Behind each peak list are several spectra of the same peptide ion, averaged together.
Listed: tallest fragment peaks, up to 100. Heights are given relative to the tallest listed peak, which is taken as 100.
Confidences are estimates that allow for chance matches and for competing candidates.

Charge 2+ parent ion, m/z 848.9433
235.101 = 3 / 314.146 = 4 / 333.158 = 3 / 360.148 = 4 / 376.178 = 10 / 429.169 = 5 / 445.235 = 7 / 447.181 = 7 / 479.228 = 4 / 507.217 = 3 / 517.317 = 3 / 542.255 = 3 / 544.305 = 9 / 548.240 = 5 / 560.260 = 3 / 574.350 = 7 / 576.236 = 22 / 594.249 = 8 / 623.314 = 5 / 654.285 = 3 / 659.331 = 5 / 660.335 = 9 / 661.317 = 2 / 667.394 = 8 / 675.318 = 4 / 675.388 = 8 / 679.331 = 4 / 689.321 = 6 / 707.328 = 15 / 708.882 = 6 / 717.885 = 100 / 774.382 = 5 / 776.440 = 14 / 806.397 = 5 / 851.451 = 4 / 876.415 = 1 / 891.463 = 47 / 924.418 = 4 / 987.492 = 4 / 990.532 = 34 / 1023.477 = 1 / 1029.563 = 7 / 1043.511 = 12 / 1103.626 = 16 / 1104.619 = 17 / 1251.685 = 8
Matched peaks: 574.35 -> y6, 675.39 -> y7, 776.44 -> y8, 891.46 -> y9, 990.53 -> y10, 1103.63 -> y11, 717.89 -> y14 2+, 360.15 -> b3, 447.18 -> b4, 594.25 -> b5, 707.33 -> b6, 806.40 -> b7, 708.88 -> y14-H2O 2+, 429.17 -> b4-H2O, 576.24 -> b5-H2O, 689.32 -> b6-H2O, 235.10 -> a2, 679.33 -> a6, 445.24 -> int(PSFL), 479.23 -> int(FPSF), 544.31 -> int(PSFLV), 659.33 -> int(PSFLVD), 1104.62 -> y11 isotope
ID: DFPSFLVDTTGSVLAK
Confidence: 0.99
Mods: none
Monoisotopic mass: 1695.8720 Da
Share of listed intensity explained: 77%
Bonds covered: 9 of 15
Order taken from the database: D1-F2, G11-K16

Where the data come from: The sample is from Zea mays. MS2 fragmentation method: CID.